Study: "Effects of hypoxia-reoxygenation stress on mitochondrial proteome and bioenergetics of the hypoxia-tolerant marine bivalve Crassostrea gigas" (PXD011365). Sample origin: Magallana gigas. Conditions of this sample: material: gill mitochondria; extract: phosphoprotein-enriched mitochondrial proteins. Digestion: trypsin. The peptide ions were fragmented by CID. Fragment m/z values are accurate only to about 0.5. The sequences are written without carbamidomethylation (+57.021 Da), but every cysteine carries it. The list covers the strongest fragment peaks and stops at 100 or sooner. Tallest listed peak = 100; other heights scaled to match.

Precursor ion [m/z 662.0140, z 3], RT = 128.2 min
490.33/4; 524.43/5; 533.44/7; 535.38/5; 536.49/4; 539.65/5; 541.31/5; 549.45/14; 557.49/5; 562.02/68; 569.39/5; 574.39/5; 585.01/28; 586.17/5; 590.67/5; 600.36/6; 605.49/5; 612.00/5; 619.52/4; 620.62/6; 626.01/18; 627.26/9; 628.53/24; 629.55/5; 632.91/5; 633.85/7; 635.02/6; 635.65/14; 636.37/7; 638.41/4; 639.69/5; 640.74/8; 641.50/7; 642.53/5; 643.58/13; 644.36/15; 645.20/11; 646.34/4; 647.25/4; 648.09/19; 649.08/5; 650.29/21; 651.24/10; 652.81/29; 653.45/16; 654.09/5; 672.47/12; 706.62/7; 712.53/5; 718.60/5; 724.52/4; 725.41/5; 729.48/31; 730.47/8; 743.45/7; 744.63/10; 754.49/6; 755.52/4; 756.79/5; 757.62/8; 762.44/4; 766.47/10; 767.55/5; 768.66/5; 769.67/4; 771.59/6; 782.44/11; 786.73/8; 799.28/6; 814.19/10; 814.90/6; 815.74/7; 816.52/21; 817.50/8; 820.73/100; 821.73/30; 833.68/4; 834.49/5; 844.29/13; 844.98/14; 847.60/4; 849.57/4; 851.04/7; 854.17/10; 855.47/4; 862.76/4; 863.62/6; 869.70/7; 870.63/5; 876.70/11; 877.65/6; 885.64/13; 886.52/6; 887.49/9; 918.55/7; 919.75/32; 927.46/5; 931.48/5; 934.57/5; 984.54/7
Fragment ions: 672.47 is y6+, 729.48 is y7+, 816.52 is y8+, 887.49 is y9+, 885.64 is y17++, 927.46 is b8+, 984.54 is b9+, 549.45 is b10++, 585.01 is b11++, 628.53 is b12++, 919.75 is b18++, 648.09 is b13-H2O++, 854.17 is b17-H2O++, 730.47 is y7+ iso1, 817.50 is y8+ iso1
ID: DVNDQELLGIASGPESVIK
Conf.: very likely
Modified residues: none; Elemental formula: C85H142N22O32; Bonds covered: 8 of 18; Precursor neutral mass: 1983.020 Da; Stretches of unproven order: D1-V2, N3-L8, P14-I18